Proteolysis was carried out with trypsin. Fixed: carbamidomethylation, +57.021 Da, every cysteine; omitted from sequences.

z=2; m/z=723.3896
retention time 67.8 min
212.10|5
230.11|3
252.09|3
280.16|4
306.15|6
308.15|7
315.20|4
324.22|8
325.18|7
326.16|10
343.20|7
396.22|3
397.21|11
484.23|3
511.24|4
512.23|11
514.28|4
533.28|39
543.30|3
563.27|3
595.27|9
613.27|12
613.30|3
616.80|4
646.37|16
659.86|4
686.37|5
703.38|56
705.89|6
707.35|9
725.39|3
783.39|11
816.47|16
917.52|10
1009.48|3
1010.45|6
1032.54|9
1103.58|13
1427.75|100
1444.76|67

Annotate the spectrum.
306.15	y2 +MR
533.28	y5 +GGI
646.37	y6 +I
703.38	y7 +G
816.47	y8 +L
917.52	y9 +T
1032.54	y10 +D
1103.58	y11 +A
343.20	b3 +QTI
686.37	y7-NH3
543.30	y11-H2O^2
212.10	b2-H2O
325.18	b3-H2O
326.16	b3-NH3
396.22	b4-H2O
397.21	b4-NH3
511.24	b5-H2O
512.23	b5-NH3
613.27	b6-NH3
725.39	b7-H2O
783.39	b8-NH3
315.20	a3

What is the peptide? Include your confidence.
#1 QTIADTLGIGGIMR: very high

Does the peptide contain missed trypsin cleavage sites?
It has none.

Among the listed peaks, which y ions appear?
y2, y5, y6, y7, y8, y9, y10 and y11.

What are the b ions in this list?
b3.